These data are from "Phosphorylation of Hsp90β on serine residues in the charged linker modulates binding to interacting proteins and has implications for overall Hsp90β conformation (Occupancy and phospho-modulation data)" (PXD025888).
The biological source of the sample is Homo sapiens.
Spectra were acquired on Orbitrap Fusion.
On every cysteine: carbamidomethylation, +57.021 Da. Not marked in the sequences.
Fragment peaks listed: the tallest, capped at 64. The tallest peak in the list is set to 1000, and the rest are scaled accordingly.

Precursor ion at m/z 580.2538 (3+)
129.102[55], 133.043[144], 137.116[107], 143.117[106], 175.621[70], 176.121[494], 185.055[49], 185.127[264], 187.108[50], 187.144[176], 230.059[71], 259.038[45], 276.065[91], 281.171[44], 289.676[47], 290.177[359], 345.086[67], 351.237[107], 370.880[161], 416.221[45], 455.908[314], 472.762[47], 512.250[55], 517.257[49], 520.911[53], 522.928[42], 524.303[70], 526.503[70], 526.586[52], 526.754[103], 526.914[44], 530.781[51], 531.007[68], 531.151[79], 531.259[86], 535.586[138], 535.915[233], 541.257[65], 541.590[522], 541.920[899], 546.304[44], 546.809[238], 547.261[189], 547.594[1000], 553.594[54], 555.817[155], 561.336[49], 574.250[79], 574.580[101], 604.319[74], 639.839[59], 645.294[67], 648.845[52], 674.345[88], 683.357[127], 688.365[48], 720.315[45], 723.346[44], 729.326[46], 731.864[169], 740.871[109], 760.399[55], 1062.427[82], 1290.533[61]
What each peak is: 133.043 [a1]; 176.121 [y2²⁺]; 185.127 [y1]; 276.065 [b2]; 281.171 [y4-H2O²⁺]; 290.177 [y4²⁺]; 345.086 [b3-H3PO4]; 351.237 [y2]; 416.221 [y6²⁺]; 526.914 [y12³⁺]; 531.151 [b5-H3PO4]; 546.809 [y8-H2O²⁺]; 547.594 [prec-H3PO4³⁺]; 555.817 [y8²⁺]; 561.336 [y4-H2O]; 574.250 [prec-H2O³⁺]; 574.580 [prec-NH3³⁺]; 604.319 [y9-H2O²⁺]; 639.839 [y10-H2O²⁺]; 648.845 [y10²⁺]; 683.357 [y11-H3PO4²⁺]; 723.346 [y11-H2O²⁺]; 740.871 [y12-H3PO4²⁺]; 1062.427 [b9-H3PO4]; 1290.533 [b11-H3PO4]
Proposed sequence: CDS(+79.97)ADLR(+10.01)HDIDR(+10.01)R(+10.01), 99%
PTMs: phosphorylation on S3, a heavy SILAC label on R7, a heavy SILAC label on R12 and a heavy SILAC label on R13
Monoisotopic mass: 1737.7396 Da
Mass error: -0.0 ppm
Intensity explained: 46%
Protein match: Bcl-2-associated transcription factor 1 (BCLAF1, Q9NYF8)
Location: 688-700
Protein's organism: Homo sapiens